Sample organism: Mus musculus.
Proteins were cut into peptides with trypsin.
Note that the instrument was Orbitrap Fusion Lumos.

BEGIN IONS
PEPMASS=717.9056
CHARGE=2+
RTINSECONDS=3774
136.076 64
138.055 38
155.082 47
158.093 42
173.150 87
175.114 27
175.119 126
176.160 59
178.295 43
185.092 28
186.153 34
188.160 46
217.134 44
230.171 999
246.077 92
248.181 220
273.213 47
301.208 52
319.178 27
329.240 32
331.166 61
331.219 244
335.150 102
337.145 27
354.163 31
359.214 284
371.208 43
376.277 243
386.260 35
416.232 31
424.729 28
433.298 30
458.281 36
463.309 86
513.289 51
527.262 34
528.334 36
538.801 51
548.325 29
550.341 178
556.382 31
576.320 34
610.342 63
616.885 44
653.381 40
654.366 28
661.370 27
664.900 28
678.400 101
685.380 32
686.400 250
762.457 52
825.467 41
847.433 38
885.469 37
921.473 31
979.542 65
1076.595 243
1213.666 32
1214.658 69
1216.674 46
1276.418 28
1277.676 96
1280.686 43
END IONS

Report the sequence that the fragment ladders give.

Precursor m/z 717.9056, charge 2+, neutral mass 1433.797 Da.

Reading from the C-terminal end, the y series starts at water plus a proton (19.018):
y1 376.277: +357.259 = K(+229.16)
y2 463.309: +87.032 = S
y3 550.341: +87.032 = S
y4 678.400: +128.059 = Q
y5 825.467: +147.067 = F
y7 979.542: +154.075 = a gap (could be G + P, in either order)
y8 1076.595: +97.053 = P
Remainder from the last y ion to MH+: 358.21 = E with the terminal +229.16

In the b series, reading runs from the N-terminus and begins at a proton (1.007):
b1 359.214: +358.207 = E with the terminal +229.16
b3 513.289: +154.075 = a gap (could be G + P, in either order)
b4 610.342: +97.053 = P
b6 885.469: +275.127 = a gap (could be F + Q, in either order)
What remains between the final b ion and the whole peptide (MH+, less water)? 531.32 = a gap of unknown composition

b 513.289 plus y 979.542 differs from the neutral mass plus two protons by 57.02 = G

For the matched peptide, [+229.1629]-EPGPFQSSK[+229.1629], the calculated mass is 1433.792 Da.

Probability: 0.99
Fragment annotation: whole tag (230.171) | a1 (331.219) | b1 (359.214) | y1 (376.277) | y2 (463.309) | b3 (513.289) | PGPFQ internal (527.262) | y8²⁺ (538.801) | y3 (550.341) | b4 (610.342) | y4-NH3 (661.370) | y4 (678.400) | y5 (825.467) | b6 (885.469) | y7 (979.542) | y8 (1076.595)